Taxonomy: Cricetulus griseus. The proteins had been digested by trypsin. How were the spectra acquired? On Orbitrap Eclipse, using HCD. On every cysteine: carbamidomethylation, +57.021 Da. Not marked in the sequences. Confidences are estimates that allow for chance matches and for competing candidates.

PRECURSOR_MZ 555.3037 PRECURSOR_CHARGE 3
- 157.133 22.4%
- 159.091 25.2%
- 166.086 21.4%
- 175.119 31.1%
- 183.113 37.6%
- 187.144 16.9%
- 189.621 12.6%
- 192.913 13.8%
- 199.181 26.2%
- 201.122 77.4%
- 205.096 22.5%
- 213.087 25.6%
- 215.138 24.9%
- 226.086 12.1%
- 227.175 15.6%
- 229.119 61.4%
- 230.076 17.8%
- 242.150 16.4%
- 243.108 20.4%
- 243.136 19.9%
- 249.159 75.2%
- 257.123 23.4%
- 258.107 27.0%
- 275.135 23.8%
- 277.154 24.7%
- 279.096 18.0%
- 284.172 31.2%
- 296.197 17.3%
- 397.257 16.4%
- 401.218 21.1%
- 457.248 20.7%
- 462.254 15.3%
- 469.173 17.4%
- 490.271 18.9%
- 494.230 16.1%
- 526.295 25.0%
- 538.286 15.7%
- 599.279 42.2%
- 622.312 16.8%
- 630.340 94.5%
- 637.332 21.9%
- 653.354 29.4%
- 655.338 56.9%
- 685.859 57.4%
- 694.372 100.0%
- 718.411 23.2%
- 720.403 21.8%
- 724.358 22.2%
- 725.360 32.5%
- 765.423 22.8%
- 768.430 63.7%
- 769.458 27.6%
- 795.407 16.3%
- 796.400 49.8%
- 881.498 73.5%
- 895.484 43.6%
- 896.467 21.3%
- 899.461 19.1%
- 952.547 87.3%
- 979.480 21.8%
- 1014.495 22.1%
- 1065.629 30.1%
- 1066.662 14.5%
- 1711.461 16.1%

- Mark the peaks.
  284.172 (y2), 397.257 (y3), 526.295 (y4), 655.338 (y5), 768.430 (y6), 881.498 (y7), 952.547 (y8), 1065.629 (y9), 718.411 (y13 2+), 229.119 (b2), 599.279 (b6), 896.467 (b9), 637.332 (y5-H2O), 201.122 (a2), 243.108 (int AGN)

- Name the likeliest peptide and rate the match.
  LDAGNQLALIEELHK
Probability correct: 0.99